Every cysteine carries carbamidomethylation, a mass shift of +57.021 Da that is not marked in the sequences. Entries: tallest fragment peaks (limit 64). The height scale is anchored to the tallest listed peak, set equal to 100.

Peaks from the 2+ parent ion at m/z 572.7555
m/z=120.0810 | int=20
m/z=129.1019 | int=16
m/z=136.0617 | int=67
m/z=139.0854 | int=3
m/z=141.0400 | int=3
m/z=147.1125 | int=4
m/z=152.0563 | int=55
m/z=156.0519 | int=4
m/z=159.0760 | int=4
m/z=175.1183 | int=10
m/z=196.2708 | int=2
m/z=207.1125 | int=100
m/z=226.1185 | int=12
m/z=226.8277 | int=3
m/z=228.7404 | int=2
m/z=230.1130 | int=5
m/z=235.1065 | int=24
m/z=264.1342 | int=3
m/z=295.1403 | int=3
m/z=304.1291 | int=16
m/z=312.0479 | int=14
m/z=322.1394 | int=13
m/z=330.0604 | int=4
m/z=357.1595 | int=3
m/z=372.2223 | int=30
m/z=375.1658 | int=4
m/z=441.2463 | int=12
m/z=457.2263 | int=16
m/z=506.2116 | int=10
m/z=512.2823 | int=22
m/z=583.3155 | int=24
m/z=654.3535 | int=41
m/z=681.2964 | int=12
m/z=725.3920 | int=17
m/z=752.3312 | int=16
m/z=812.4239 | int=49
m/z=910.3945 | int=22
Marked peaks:
- y1 +K, 147.1125
- y3 +PQ, 372.2223
- y6 +AAS[Phospho], 681.2964
- y7 +A, 752.3312
- y9 +SA, 910.3945
- b2 +SF, 235.1065
- b3 +S, 322.1394
- y1-18, 129.1019
- y4-98, 441.2463
- y5-98, 512.2823
- y6-98, 583.3155
- y7-98, 654.3535
- y8-98, 725.3920
- y9-98, 812.4239
- b3-18, 304.1291
- b4-18, 375.1658
- a2, 207.1125
- int SA, 159.0760
- int PQ, 226.1185
- int SAA, 230.1130
- imm(F), 120.0810
Plausible peptides:
1) SFSAAAAS[Phospho]PQK - 0.99
Modified residues: phosphorylation on S8 | Chemical formula: C46H74N13O19P | Monoisotopic mass: 1143.4962 Da | Precursor error: +0.3 ppm | Explained intensity: 70% | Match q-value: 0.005 | Source protein: Akirin-2 (AKIRIN2, Q53H80) | Position in protein: 50-60 | Precursor neutral mass: 1143.496 Da | Peptide ends: one end was not made by the enzyme

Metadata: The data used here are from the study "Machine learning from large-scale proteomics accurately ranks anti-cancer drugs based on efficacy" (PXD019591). Taxon: Homo sapiens. Recorded for this sample: material: cancer cell line. The proteins underwent trypsin digestion. MS used: Q Exactive Plus.